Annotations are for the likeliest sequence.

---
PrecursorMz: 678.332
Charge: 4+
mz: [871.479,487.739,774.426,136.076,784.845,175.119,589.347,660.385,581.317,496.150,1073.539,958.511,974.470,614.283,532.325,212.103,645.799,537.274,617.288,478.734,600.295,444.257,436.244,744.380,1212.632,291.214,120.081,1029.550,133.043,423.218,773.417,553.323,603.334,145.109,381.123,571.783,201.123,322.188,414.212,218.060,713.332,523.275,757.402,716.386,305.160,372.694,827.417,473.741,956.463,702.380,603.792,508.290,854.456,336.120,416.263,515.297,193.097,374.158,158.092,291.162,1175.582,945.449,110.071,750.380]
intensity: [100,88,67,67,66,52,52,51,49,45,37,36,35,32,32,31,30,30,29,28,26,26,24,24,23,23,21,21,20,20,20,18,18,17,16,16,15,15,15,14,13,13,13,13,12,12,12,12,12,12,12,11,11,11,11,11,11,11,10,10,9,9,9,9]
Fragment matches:
y_1: 175.12
y_2: 322.19
y_4: 532.33
y_5: 589.35
y_6: 660.39
y_7: 774.43
y_8: 871.48
y_8(2+): 436.24
y_9: 958.51
y_10: 1029.55
b_3: 444.26
b_4: 581.32
b_4(2+): 291.16
b_5: 744.38
b_5(2+): 372.69
b_6(2+): 423.22
b_7: 974.47
b_7(2+): 487.74
b_8: 1073.54
b_8(2+): 537.27
b_9(2+): 617.29
b_10(2+): 645.80
b_12(2+): 784.85
y_1-NH3: 158.09
y_2-NH3: 305.16
y_4-NH3: 515.30
y_7-NH3: 757.40
y_8-NH3: 854.46
b_6-H2O: 827.42
b_6-H2O(2+): 414.21
b_7-H2O: 956.46
b_7-H2O(2+): 478.73
a_3: 416.26
a_4: 553.32
a_5: 716.39
internal PN: 212.10
internal C(cam)G: 218.06
internal GYD: 336.12
internal C(cam)GY: 381.12
internal C(cam)GYD: 496.15
immonium H: 110.07
immonium F: 120.08
immonium C(cam): 133.04
immonium Y: 136.08
intact tag: 145.11
Peptide candidates:
* (itraq4)-EGLHYTEVC(cam)GYDIASPNAGPLFR: near certain, 99%
PTMs: an iTRAQ 4-plex tag on the N-terminus and carbamidomethylation on C9 | Share of listed intensity explained: 82% | Bond coverage: 18 of 22 | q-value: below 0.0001 | Protein match: Tripeptidyl-peptidase 2 (Tpp2, Q64514) | Position in protein: 606-628 | Protein's organism: Mus musculus | Observed mass: 2709.299 Da

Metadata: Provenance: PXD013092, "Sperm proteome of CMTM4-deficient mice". Species: Mus musculus. Recorded for this sample: material: sperm; itraq mix: Cmtm4 knockout and wild type. Proteins were digested with trypsin. These spectra were measured on Q Exactive.